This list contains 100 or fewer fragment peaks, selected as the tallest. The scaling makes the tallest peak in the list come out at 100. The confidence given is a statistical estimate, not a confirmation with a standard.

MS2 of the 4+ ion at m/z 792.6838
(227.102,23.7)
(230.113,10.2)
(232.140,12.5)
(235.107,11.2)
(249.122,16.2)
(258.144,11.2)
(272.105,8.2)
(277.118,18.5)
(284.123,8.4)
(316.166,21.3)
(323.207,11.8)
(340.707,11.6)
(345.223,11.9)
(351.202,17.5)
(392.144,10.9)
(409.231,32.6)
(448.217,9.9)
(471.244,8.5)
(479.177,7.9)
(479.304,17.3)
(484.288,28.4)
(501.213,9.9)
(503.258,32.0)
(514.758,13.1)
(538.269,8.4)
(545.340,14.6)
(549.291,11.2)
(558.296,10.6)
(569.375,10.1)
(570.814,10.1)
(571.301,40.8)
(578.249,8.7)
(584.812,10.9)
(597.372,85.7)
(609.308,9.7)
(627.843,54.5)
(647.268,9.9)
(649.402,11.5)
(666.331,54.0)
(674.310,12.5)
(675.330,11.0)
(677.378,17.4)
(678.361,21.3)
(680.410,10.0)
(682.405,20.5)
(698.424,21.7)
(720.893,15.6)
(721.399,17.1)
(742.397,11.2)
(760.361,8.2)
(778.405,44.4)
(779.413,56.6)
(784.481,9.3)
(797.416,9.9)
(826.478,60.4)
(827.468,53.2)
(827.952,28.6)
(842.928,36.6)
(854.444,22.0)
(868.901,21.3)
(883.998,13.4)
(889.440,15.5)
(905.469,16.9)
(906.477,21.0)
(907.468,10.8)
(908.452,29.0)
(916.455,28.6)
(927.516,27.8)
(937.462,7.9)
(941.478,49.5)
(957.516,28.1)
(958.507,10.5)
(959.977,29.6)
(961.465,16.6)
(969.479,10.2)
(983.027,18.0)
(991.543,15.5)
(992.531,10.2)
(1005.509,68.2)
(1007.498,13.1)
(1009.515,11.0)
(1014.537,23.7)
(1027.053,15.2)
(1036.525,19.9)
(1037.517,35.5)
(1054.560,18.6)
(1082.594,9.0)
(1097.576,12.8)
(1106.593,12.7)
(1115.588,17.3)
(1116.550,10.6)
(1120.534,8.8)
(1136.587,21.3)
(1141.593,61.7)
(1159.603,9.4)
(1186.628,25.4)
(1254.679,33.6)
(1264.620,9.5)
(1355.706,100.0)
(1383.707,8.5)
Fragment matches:
y3 +PHR	409.23
y4 +E	538.27
y5 +A	609.31
y6 +G	666.33
y7 +L	779.41
y8 +E	908.45
y9 +P	1005.51
y9^2+	503.26
y13	1355.71
y13^2+	678.36
y14^2+ +K	742.40
y17^2+ +IGL	884.00
y18^2+ +S	927.52
y19^2+ +Q	991.54
y20^2+ +A	1027.05
b4	484.29
b5 +I	597.37
b6 +T	698.42
b7 +Q	826.48
b8 +M	957.52
b9 +G	1014.54
b10 +T	1115.59
b10^2+	558.30
b11 +A	1186.63
y19-17^2+	983.03
b6-18	680.41
b6-18^2+	340.71
b10-18	1097.58
b10-18^2+	549.29
b11-18^2+	584.81
b13-18	1383.71
a5	569.38
PE internal	227.10
TQ internal	230.11
SIG internal	258.14
PGPV internal	351.20
Peptide call: RDVLITQMGTAQSIGLKPGPVPELGAEPHR
Estimated confidence: very strong, 99%
PTMs: none | Calculated mass: 3166.6921 Da | Error: +4.4 ppm | Matched intensity: 45% | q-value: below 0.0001 | Observed mass: 3166.706 Da | Order not fixed by the main ion series: R1-L4, I14-L16, P18-V21, P28-R30

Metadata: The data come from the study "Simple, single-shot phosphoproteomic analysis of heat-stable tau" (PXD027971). Species in the dataset: Macaca mulatta and Rattus norvegicus. Sample conditions: material: dorsolateral prefrontal cortex; time: 25.3 years of age; age group: aged; extract: heat-stable fraction, total lysate (unenriched). Protein cleavage by trypsin. Acquired on Q Exactive.